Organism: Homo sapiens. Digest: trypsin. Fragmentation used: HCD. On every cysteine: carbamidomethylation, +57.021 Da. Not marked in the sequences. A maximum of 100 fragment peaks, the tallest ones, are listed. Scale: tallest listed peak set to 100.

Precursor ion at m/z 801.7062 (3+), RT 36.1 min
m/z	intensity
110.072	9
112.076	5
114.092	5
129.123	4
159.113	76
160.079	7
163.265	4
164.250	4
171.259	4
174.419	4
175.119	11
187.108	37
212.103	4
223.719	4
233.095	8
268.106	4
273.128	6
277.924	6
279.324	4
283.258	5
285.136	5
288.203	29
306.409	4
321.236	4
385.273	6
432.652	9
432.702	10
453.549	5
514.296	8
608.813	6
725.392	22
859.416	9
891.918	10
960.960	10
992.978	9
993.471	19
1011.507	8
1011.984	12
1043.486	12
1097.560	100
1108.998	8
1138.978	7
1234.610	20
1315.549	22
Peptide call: SVMTGEQM[Oxidation]AAFHPSSTPNPLER
Estimated confidence: 90%
Other candidates: none close
Modified residues: oxidation on M8
Formula: C101H159N29O35S2
Calculated mass: 2402.0995 Da
Precursor error: -1.1 ppm
Intensity explained: 65%
Cleavages seen: 8 of 21
Protein: Rho GTPase-activating protein 25 (ARHGAP25, P42331)
Protein positions: 25-46
Peak assignments: immonium H (110.072), a2 (159.113), y1 (175.119), b2 (187.108), int PN (212.103), int MT (233.095), int FH (285.136), y4 (514.296), y11-H2O²⁺ (608.813), y6 (725.392), y18-CH4SO²⁺ (960.960), y18²⁺ (992.978), y18²⁺+i (993.471), y19²⁺ (1043.486), y10 (1097.560), y20²⁺ (1108.998), y11 (1234.610)